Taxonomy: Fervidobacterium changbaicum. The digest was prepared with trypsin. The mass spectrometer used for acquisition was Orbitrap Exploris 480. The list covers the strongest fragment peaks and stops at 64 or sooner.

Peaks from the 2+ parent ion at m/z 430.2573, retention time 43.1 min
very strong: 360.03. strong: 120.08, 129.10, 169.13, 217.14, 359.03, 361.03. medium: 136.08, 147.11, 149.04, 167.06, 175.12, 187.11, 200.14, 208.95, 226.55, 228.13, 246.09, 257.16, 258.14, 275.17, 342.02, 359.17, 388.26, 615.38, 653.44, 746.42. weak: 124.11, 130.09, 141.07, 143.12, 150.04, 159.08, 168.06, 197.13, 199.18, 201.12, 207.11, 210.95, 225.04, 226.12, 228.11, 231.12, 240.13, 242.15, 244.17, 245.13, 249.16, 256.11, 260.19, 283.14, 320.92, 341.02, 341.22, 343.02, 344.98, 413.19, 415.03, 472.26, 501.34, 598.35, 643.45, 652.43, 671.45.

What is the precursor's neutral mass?
Taking the proton mass 1.00728 off the m/z and then multiplying by 2 gives 858.500 Da.

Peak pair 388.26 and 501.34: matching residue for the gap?
The spacing of 113.08 matches leucine or isoleucine (L/I), whose residue mass is 113.08.

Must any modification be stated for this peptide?
None to report.

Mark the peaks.
- 147.11: y1 +K
- 275.17: y2 +Q
- 388.26: y3 +I
- 501.34: y4 +I
- 615.38: y5 +N
- 746.42: y6 +M
- 245.13: b2 +IM
- 359.17: b3 +N
- 472.26: b4 +I
- 129.10: y1-H2O
- 130.09: y1-NH3
- 257.16: y2-H2O
- 258.14: y2-NH3
- 598.35: y5-NH3
- 217.14: a2
- 341.22: internal-NII

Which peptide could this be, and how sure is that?
IMNIIQK
Match probability: 99%
Alternatives: none